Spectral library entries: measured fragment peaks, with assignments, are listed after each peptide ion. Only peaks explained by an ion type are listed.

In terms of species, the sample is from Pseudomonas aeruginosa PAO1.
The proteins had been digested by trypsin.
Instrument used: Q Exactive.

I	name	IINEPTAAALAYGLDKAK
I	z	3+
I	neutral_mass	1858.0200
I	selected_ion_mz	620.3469
m/z Height Ion
129.102 33 y1-H2O
136.075 34 immonium Y
147.113 10 y1
157.133 22 int(AL-CO)
171.114 6 int(GL)
185.129 10 int(AL)
199.108 6 int(PT)
199.180 95 a2
201.124 6 y2-NH3
216.097 24 int(NE-CO)
226.082 8 int(NE-H2O)
227.175 26 b2
244.092 22 int(NE)
341.180 10 int(PTAA)
341.216 8 b3
346.245 10 y3
412.217 8 int(PTAAA)
525.307 12 y10^2
596.341 8 y12^2
631.376 36 y6
686.376 8 y14-H2O^2
695.390 100 y14^2
794.449 39 y7
816.934 34 y16^2
865.480 54 y8
881.459 7 b9
978.553 38 y9
1049.590 34 y10
1120.641 29 y11
1389.772 29 y14
Certainty: firm

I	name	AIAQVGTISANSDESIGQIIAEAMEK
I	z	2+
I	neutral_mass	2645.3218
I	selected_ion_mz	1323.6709
m/z Height Ion
185.128 33 b2
200.102 7 int(AQ)
256.164 10 b3
276.155 7 y2
299.171 8 int(AQV)
384.222 26 b4
407.195 21 y3
455.297 6 a5
466.262 8 b5-NH3
478.232 33 y4
483.293 21 b5
540.316 6 b6
607.276 22 y5
623.352 24 b7-H2O
641.359 17 b7
678.310 64 y6
736.434 20 b8-H2O
754.444 10 b8
791.394 53 y7
904.483 19 y8
1032.532 9 y9
1089.556 66 y10
1202.643 8 y11
1289.676 20 y12
1418.720 22 y13
1533.753 17 y14
1620.775 19 y15
1734.816 29 y16
1805.847 32 y17
1875.873 8 y18-NH3
1892.889 100 y18
2005.975 19 y19
2147.029 10 y21-NH3
2164.042 35 y21
2263.091 9 y22
Certainty: firm

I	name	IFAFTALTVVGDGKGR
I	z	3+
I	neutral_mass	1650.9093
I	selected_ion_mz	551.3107
m/z Height Ion
120.081 100 immonium F
175.118 19 y1
233.164 79 a2
261.159 41 b2
302.148 21 int(AFT-H2O)
320.160 12 int(AFT)
332.197 14 b3
391.198 5 int(AFTA)
417.256 34 y4
433.242 4 int(FTAL)
501.291 12 y10^2
532.282 6 y5
587.328 14 y12^2
589.302 49 y6
652.355 12 y13-NH3^2
652.860 13 y13-NH3^2 M+1
688.372 65 y7
696.383 16 y14^2
761.399 14 y15-NH3^2
787.443 36 y8
888.487 64 y9
1001.564 32 y10
1072.618 20 y11
1173.655 12 y12
Certainty: firm

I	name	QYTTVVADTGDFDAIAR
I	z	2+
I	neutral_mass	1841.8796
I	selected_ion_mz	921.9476
m/z Height Ion
136.077 5 immonium Y
173.130 2 int(TV-CO)
175.119 8 y1
201.125 2 int(TV)
246.156 6 y2
264.134 27 a2
274.118 7 b2-H2O
275.101 6 b2-NH3
284.160 5 int(TTV-H2O)
292.128 19 b2
302.172 3 int(TTV)
359.240 3 y3
375.165 8 b3-H2O
376.149 6 b3-NH3
393.175 13 b3
430.277 29 y4
447.222 6 int(FDAI)
465.235 2 int(YTTV)
476.213 19 b4-H2O
477.202 8 b4-NH3
494.224 5 b4
545.307 4 y5
565.297 5 a5
575.282 17 b5-H2O
576.270 10 y11^2
593.294 6 b5
674.349 8 b6-H2O
675.344 4 y13^2
745.385 4 b7-H2O
807.401 4 y7
860.411 3 b8-H2O
864.420 18 y8
912.940 14 precursor-H2O^2
965.466 42 y9
1062.488 2 y10-H2O
1063.482 2 y10-H2O M+1
1080.494 40 y10
1133.516 5 b11-H2O
1134.502 2 b11-NH3
1232.591 4 y12-H2O
1250.600 100 y12
1349.667 23 y13
1450.718 21 y14
1551.762 26 y15
Certainty: firm

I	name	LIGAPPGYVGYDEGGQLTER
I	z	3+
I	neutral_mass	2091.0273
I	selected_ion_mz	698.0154
m/z Height Ion
175.119 37 y1
199.180 43 a2
227.176 30 b2
284.197 16 b3
355.234 10 b4
405.209 17 y3
415.197 14 int(PPGY)
514.262 10 int(PPGYV)
518.296 15 y4
606.363 16 b7
646.357 9 y5
703.378 14 y6
760.394 80 y7
769.422 40 b8
868.491 13 b9
869.407 100 y16^2
889.439 49 y8
925.516 11 b10
1004.453 58 y9
1224.544 53 y11
Certainty: firm